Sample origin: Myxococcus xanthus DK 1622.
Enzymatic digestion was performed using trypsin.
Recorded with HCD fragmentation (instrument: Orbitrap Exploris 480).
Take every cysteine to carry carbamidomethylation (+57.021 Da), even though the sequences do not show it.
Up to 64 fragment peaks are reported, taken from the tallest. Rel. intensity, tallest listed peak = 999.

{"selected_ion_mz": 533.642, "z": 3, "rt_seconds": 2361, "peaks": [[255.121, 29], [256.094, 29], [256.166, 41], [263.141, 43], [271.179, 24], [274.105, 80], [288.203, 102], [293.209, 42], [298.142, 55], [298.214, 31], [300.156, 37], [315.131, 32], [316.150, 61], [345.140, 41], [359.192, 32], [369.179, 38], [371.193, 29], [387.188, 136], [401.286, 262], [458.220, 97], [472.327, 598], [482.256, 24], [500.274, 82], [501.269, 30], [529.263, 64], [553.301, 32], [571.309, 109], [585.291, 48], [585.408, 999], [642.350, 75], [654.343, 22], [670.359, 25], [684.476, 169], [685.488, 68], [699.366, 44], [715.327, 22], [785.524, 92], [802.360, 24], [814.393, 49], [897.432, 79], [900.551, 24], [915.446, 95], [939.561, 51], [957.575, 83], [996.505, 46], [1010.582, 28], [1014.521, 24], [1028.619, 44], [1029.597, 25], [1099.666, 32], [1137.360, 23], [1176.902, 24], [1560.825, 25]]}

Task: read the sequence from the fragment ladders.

The neutral mass calculated from the precursor m/z 533.642 and charge 3+ is 1597.904 Da.

y-ion series, C-terminus onward, starting at 19.018 (water plus a proton):
y2 288.203: +269.185 = possibly L/I + R
y3 401.286: +113.083 = L/I
y4 472.327: +71.041 = A
y5 585.408: +113.081 = L/I
y6 684.476: +99.068 = V
y7 785.524: +101.048 = T
y8 900.551: +115.027 = D
y9 957.575: +57.024 = G
y10 1028.619: +71.044 = A
y11 1099.666: +71.047 = A
Gap from the last y ion to MH+: 499.25 = a gap (residues unknown)

b ladder, read from the N-terminal end, beginning with a proton (1.007):
b(n) 316.150: +315.143 = a gap (residues unknown)
b(n) 387.188: +71.038 = A
b(n) 500.274: +113.086 = L/I
b(n) 571.309: +71.035 = A
b(n) 642.350: +71.041 = A
b(n) 699.366: +57.016 = G
b(n) 814.393: +115.027 = D
b(n) 915.446: +101.053 = T
b(n) 1014.521: +99.075 = V

So far the sequence reads [gap 315.143]ALAAGDTVLAL[gap 269.185], with masses in place of the unread parts. L stands for leucine or isoleucine, which have the same mass.

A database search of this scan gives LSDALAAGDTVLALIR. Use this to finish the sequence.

315.143: LSD, 315.143 by calculation
269.185: IR, 269.185 by calculation
Its calculated mass is 1597.904 Da, and the precursor gives 1597.904.

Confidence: 99%
Assigned peaks:
| m/z | ion |
|---|---|
| 288.203 | y2 |
| 401.286 | y3 |
| 472.327 | y4 |
| 585.408 | y5 |
| 293.209 | y5++ |
| 684.476 | y6 |
| 785.524 | y7 |
| 900.551 | y8 |
| 957.575 | y9 |
| 1028.619 | y10 |
| 1099.666 | y11 |
| 316.150 | b3 |
| 387.188 | b4 |
| 500.274 | b5 |
| 571.309 | b6 |
| 642.350 | b7 |
| 699.366 | b8 |
| 814.393 | b9 |
| 915.446 | b10 |
| 1014.521 | b11 |
| 271.179 | y2-NH3 |
| 939.561 | y9-H2O |
| 298.142 | b3-H2O |
| 369.179 | b4-H2O |
| 482.256 | b5-H2O |
| 553.301 | b6-H2O |
| 897.432 | b10-H2O |
| 996.505 | b11-H2O |
| 359.192 | a4 |
| 256.094 | int(SDA-H2O) |
| 256.166 | int(ALA) |
| 274.105 | int(SDA) |
| 298.214 | int(LAL) |
| 300.156 | int(DAL) |
| 315.131 | int(AAGD) |
| 345.140 | int(AGDT) |
| 371.193 | int(DALA) |